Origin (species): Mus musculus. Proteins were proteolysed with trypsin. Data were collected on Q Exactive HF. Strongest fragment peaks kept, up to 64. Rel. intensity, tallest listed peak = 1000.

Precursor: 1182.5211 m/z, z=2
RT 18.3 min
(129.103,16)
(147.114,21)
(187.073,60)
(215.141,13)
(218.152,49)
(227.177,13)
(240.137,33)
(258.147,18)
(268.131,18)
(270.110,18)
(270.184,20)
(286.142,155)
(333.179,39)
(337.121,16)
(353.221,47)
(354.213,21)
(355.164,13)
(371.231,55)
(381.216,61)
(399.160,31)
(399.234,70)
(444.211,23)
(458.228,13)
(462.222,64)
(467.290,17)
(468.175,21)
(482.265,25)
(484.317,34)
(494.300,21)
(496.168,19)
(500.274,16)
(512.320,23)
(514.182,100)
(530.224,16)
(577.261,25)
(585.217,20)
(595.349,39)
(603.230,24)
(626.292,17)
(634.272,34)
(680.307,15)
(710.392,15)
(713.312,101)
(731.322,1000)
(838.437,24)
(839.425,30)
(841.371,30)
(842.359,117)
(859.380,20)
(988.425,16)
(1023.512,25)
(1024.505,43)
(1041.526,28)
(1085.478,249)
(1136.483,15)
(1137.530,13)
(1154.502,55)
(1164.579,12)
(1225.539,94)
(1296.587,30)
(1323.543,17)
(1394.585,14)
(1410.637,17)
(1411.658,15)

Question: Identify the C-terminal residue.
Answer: Lysine, symbol K.

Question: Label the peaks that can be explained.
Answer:
147.11 y1 +K
218.15 y2 +A
333.18 y3 +D
462.22 y4 +E
634.27 y6 +GD
731.32 y7 +P
859.38 y8 +Q
988.43 y9 +E
1085.48 y10 +P
187.07 b2 +EG
286.14 b3 +V
1041.53 b10
129.10 y1-H2O
444.21 y4-H2O
713.31 y7-H2O
841.37 y8-H2O
842.36 y8-NH3
1154.50 y11-H3PO4
1225.54 y12-H3PO4
1296.59 y13-H3PO4
1410.64 y14-H3PO4
268.13 b3-H2O
381.22 b4-H2O
494.30 b5-H2O
595.35 b6-H2O
838.44 b8-H2O
839.43 b8-NH3
1023.51 b10-H2O
1024.51 b10-NH3
258.15 a3
215.14 internal LT
227.18 internal IL
270.11 internal PGD
270.18 internal GVI
355.16 internal PEQ
458.23 internal LTNE
514.18 internal PGDED
585.22 internal PGDEDA

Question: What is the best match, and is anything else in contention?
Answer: EGVILTNENAAS[Phospho]PEQPGDEDAK
ID confidence: near certain

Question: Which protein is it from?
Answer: RNA cytosine C(5)-methyltransferase NSUN2 (Nsun2, Q1HFZ0), residues 712 to 733.

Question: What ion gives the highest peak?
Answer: m/z 731.322 is due to y7, that is, the last 7 residues (PGDEDAK), charge 1+.